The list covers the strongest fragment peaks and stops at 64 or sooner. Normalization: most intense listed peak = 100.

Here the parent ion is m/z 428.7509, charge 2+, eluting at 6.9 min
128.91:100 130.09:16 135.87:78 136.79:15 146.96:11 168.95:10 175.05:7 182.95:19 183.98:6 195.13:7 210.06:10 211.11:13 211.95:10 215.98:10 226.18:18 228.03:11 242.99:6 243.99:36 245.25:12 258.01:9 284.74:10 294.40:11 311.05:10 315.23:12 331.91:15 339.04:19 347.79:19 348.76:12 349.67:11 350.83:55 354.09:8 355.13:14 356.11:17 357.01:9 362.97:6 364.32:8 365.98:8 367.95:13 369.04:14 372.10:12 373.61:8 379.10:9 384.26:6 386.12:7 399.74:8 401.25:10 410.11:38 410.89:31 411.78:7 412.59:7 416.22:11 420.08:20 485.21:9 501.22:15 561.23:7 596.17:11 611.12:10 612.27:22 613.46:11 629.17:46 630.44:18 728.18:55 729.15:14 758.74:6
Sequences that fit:
1) KVQEQPK (0.99)
Theoretical neutral mass: 855.4814 Da
Share of listed intensity explained: 37%
Bonds covered: 6 of 6
From protein: Protein TonB (tonB, P02929)
Location: 105-111
Neutral mass: 855.487 Da
Order not fixed by the main ion series: none
Explained peaks:
y1 +K	146.96
y2 +P	243.99
y3 +Q	372.10
y4 +E	501.22
y5 +Q	629.17
y5(2+)	315.23
y6 +V	728.18
b2 +KV	228.03
b3 +Q	356.11
b4 +E	485.21
y1-H2O	128.91
y3-H2O	354.09
b2-H2O	210.06
b2-NH3	211.11
b3-NH3	339.04
b5-NH3	596.17
y6+i	729.15

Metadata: Sample organism: Escherichia coli. Experimental condition: material: cells. Proteins were cut into peptides with trypsin. Instrument = LTQ Orbitrap Elite; fragmentation = CID. MS2 resolution: low (0.5 m/z tolerance).